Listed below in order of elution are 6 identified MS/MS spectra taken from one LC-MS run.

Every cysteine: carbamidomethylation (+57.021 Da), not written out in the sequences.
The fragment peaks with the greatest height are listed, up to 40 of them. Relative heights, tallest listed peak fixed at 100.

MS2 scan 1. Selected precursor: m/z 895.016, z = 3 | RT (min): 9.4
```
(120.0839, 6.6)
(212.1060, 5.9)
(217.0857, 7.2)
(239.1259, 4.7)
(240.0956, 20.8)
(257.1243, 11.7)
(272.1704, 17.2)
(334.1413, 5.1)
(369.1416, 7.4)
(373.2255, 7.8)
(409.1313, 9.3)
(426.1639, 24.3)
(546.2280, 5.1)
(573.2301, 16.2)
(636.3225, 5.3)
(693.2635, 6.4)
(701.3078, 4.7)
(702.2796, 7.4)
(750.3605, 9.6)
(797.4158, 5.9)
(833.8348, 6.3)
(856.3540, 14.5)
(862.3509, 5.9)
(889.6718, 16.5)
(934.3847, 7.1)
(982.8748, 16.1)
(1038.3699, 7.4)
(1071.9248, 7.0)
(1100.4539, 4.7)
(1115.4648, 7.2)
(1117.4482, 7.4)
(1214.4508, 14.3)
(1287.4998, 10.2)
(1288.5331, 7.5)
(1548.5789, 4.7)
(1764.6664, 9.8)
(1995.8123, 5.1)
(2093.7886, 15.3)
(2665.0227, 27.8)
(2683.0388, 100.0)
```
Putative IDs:
* QQEGFEAESEYGDSYDNGS[+79.9663]HTPR | 95%
Peak assignments:
120.0839: imm(F)
240.0956: b2-NH3
257.1243: b2
272.1704: y2
334.1413: internal EGF
369.1416: b3-NH3
373.2255: y3
426.1639: b4-NH3
573.2301: b5-NH3
636.3225: y6-H3PO4
693.2635: y12++
702.2796: b6-NH3
750.3605: y7-H3PO4
833.8348: y15-H3PO4++
862.3509: p-H3PO4+++
982.8748: y17++
1038.3699: y18-H2O++
1071.9248: y19-H3PO4++
1100.4539: y20-H3PO4++
1117.4482: b10-H2O
1548.5789: y13
1764.6664: y15
1995.8123: y18-H3PO4
2093.7886: y18
2683.0388: p

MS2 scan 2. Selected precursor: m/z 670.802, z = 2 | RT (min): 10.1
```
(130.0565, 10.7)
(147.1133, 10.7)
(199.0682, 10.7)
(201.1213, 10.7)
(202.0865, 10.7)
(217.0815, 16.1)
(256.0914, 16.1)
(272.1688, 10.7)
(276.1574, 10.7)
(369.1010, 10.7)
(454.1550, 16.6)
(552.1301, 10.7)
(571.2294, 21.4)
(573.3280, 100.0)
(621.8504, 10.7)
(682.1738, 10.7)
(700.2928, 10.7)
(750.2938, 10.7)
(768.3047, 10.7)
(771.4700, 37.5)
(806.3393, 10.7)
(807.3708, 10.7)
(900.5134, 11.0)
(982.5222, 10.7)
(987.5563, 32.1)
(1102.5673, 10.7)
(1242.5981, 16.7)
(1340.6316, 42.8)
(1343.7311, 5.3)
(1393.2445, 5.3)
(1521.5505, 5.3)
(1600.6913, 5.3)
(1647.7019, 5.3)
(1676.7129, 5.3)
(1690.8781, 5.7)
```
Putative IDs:
* S[+79.9663]ADSEVVPSLEK | 99%
Peak assignments:
147.1133: y1
217.0815: internal SE
256.0914: b3-H3PO4
276.1574: y2
552.1301: b5-H2O
571.2294: b6-H3PO4
573.3280: y5
771.4700: y7
900.5134: y8
987.5563: y9
1102.5673: y10

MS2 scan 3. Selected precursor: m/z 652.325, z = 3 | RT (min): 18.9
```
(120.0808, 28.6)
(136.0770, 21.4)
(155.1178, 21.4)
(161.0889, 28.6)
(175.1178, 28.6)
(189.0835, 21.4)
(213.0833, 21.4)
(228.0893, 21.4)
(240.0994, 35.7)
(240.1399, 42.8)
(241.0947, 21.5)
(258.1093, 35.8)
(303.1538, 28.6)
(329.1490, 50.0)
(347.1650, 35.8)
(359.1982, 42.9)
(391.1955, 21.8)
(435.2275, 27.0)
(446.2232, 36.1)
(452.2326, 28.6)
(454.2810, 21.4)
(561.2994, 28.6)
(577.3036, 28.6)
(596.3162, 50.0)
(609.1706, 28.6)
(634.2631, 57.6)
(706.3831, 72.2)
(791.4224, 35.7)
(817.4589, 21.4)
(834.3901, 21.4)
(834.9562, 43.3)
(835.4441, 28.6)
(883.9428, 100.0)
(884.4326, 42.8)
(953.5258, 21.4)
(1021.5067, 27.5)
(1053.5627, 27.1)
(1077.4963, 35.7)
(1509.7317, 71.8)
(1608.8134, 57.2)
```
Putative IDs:
* TSSAVTSVTASLRPAS[+79.9663]PSR | 85%
Peak assignments:
161.0889: a2
175.1178: y1
189.0835: b2
258.1093: b3-H2O
329.1490: b4-H2O
359.1982: y3
446.2232: b5
596.3162: y6-H3PO4
706.3831: b15-H2O++
791.4224: y16-H3PO4++
834.9562: y17-H3PO4++
883.9428: y17++
1509.7317: y14
1608.8134: y15

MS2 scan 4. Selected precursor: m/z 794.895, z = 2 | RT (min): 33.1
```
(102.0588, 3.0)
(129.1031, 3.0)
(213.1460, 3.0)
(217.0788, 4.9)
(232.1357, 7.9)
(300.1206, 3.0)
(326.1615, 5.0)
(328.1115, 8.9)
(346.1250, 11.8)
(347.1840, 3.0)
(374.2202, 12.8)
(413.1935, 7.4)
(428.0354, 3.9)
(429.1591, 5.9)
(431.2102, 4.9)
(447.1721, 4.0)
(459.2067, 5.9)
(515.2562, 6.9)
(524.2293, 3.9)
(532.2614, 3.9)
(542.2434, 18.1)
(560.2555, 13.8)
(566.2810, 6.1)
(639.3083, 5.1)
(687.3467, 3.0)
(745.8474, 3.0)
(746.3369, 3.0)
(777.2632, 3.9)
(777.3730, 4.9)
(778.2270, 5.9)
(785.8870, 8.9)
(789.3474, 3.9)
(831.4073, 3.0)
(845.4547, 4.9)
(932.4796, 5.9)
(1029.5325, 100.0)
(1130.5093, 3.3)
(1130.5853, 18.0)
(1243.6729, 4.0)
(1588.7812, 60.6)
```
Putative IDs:
* ESELTPSSANILDGR | 90%
Peak assignments:
217.0788: b2
328.1115: b3-H2O
346.1250: b3
431.2102: a4
459.2067: b4
532.2614: a5
542.2434: b5-H2O
560.2555: b5
639.3083: b6-H2O
785.8870: p-H2O++
845.4547: y8
932.4796: y9
1029.5325: y10
1130.5853: y11
1243.6729: y12
1588.7812: p

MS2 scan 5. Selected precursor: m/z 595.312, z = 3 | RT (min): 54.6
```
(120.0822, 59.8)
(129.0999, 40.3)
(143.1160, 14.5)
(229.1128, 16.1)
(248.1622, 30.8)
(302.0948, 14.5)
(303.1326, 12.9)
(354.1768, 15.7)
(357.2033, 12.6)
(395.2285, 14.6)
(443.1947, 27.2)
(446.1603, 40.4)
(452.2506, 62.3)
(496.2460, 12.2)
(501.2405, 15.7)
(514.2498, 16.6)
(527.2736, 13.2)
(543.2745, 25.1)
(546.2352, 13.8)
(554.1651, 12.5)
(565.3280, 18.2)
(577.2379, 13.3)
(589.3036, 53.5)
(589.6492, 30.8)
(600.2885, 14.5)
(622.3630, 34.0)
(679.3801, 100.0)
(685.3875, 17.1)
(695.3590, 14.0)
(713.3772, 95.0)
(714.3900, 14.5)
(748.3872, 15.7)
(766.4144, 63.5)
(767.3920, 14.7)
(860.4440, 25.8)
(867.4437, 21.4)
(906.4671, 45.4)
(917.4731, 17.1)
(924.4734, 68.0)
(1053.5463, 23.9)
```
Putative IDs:
* AKVEDGIFGTSGGIGFTK | 99%
Peak assignments:
120.0822: imm(F)
248.1622: y2
395.2285: y3
452.2506: y4
527.2736: y11-H2O++
543.2745: b5
565.3280: y5
589.3036: p-H2O+++
600.2885: b6
622.3630: y6
679.3801: y7
685.3875: a7
695.3590: b15++
713.3772: b7
748.3872: y8-H2O
766.4144: y8
860.4440: b8
867.4437: y9
906.4671: y10-H2O
917.4731: b9
924.4734: y10
1053.5463: y11-H2O

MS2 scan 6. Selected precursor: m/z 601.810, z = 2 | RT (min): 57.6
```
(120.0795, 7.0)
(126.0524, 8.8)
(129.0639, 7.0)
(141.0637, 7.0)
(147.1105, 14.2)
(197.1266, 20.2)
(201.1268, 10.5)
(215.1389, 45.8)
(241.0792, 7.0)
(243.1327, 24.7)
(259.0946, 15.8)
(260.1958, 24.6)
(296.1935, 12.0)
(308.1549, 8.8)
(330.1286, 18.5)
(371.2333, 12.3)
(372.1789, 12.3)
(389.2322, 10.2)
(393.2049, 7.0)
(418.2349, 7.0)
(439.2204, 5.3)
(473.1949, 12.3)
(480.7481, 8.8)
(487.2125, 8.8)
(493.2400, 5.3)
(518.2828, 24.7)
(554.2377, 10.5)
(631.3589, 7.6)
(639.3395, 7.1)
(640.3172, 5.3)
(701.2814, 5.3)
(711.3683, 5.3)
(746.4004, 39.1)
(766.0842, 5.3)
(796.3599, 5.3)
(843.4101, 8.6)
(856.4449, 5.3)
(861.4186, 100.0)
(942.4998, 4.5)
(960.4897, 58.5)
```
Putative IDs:
* ELVDDIEELK | 99%
Peak assignments:
147.1105: y1
215.1389: a2
243.1327: b2
260.1958: y2
330.1286: internal VDD
371.2333: y3-H2O
389.2322: y3
439.2204: b4-H2O
480.7481: y8++
518.2828: y4
554.2377: b5-H2O
631.3589: y5
746.4004: y6
796.3599: b7-H2O
843.4101: y7-H2O
861.4186: y7
960.4897: y8

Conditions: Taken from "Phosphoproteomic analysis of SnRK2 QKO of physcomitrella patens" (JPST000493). The sample: organism: Physcomitrella patens. Proteolysis: trypsin. Measured on TripleTOF 5600.